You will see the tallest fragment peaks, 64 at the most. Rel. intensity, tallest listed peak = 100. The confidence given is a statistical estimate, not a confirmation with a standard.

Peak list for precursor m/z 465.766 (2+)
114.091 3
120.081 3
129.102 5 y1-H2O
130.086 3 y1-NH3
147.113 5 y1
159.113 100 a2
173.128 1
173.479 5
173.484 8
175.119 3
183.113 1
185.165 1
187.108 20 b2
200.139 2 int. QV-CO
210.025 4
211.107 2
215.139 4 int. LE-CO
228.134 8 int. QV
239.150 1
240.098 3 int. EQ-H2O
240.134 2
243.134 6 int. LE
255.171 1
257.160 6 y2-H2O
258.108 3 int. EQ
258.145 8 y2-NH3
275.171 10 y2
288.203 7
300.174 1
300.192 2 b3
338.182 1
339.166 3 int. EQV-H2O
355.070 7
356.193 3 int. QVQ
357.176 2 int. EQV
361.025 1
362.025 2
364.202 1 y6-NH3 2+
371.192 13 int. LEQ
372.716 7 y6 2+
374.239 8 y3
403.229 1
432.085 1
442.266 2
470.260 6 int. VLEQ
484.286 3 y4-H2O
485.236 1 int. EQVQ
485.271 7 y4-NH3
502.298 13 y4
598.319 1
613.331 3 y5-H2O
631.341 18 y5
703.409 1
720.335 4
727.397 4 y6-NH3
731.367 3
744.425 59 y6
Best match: SVLEQVQK
Conf.: 0.99
Lower-ranked matches: none found
Molecular formula: C40H71N11O14
Monoisotopic mass: 929.5182 Da
Explained intensity: 83%
Bond coverage: 6 of 7
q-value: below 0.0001
Measured neutral mass: 929.517 Da
Order not shown by the fragments: S1-V2

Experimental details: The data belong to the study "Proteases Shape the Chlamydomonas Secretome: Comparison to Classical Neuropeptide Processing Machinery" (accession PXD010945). The specimen is from Chlamydomonas reinhardtii. Cleaved with trypsin. Mass spectrometer Orbitrap Fusion, fragmentation HCD.